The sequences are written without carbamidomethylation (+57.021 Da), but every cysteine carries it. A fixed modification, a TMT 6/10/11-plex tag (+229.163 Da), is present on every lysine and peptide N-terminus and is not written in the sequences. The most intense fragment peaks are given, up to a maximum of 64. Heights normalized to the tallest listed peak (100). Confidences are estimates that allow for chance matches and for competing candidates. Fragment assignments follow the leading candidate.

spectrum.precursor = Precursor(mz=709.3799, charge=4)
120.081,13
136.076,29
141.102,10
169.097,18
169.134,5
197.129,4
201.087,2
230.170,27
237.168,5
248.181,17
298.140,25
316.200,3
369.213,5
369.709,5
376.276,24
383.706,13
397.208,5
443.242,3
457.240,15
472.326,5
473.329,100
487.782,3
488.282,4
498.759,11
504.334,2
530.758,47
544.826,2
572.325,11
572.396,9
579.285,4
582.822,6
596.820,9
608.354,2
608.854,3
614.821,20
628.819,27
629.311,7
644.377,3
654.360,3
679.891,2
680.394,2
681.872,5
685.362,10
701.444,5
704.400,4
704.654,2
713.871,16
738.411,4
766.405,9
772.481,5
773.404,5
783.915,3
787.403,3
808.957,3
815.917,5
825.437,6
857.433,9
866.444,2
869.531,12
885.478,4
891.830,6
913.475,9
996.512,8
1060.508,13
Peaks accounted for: 376.276 (y1 +K) | 473.329 (y2 +P) | 237.168 (y2²⁺) | 572.396 (y3 +V) | 701.444 (y4 +E) | 772.481 (y5 +A) | 869.531 (y6 +P) | 572.325 (b3 +LND) | 766.405 (b5 +GH) | 383.706 (b5²⁺) | 913.475 (b6 +F) | 457.240 (b6²⁺) | 1060.508 (b7 +M(+15.99)) | 530.758 (b7²⁺) | 579.285 (b8²⁺ +P) | 628.819 (b9²⁺ +V) | 685.362 (b10²⁺ +L) | 713.871 (b11²⁺ +G) | 787.403 (b12²⁺ +F) | 815.917 (b13²⁺ +G) | 866.444 (b14²⁺ +T) | 996.512 (b7-CH4SO) | 857.433 (b14-H2O²⁺) | 738.411 (a5) | 885.478 (a6) | 141.102 (AP-CO internal) | 169.097 (AP internal) | 169.134 (PV-CO internal) | 197.129 (PV internal) | 201.087 (AE internal) | 298.140 (PAE internal) | 397.208 (PAEV internal) | 120.081 (immonium F) | 136.076 (immonium Y) | 230.170 (whole tag)
Proposed sequence: LNDGHFM(+15.99)PVLGFGTYAPAEVPK [0.99]
Modifications: oxidation on M7
Precursor mass error: +0.9 ppm
Neutral mass: 2833.490 Da
Order not fixed by the main ion series: L1-D3, G4-H5, Y15-A16

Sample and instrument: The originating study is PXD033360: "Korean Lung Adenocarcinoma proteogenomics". Organism: Homo sapiens. Experimental condition: material: lung tissue; clinical group: never-smoker lung adenocarcinoma without EGFR or ALK alteration; extract: tryptic peptides, high-pH reversed-phase fraction, global proteome; fraction: 8. Proteolysis was carried out with trypsin. Instrument: Q Exactive (fragmentation by HCD).